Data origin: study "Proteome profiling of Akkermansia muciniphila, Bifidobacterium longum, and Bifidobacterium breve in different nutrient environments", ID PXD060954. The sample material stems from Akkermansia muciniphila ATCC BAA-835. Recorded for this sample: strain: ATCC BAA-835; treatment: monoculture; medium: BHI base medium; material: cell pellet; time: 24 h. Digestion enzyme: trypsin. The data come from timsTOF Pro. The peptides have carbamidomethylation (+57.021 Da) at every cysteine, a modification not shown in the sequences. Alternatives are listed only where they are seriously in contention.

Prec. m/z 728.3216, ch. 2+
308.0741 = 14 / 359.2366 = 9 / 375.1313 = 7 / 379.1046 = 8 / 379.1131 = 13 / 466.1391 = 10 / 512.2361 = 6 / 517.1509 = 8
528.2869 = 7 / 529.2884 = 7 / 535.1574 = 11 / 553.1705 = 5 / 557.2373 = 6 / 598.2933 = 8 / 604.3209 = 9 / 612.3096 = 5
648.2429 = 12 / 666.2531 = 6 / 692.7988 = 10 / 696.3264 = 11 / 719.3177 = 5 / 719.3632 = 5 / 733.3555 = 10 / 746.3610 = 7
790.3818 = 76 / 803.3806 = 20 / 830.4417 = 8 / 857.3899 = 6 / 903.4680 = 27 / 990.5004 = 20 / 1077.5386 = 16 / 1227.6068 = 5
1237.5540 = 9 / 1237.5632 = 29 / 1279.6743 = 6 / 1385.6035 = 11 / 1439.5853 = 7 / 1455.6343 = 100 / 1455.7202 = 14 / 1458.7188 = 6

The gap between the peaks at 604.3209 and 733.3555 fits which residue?
A residue mass of 129.0426, that of glutamate (E), matches the observed gap of 129.0346.

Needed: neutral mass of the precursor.
From (m/z − 1.00728) × 2 we get 1454.629 Da.

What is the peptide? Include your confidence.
{"AM[Oxidation]CSSIGENMALR": 0.99}

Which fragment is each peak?
y3 359.24, internal ENM 375.13, b3 379.11, b4 466.14, b5-H2O 535.16, b5 553.17, y5 604.32, b6-H2O 648.24, b6 666.25, y12++ 692.80, precursor-H2O++ 719.32, y6 733.36, y7 790.38, y8 903.47, y9 990.50, y10 1077.54, y11 1237.56, precursor 1455.63

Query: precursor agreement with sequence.
That is an error of -2.0 ppm, since the calculated m/z is 728.3231.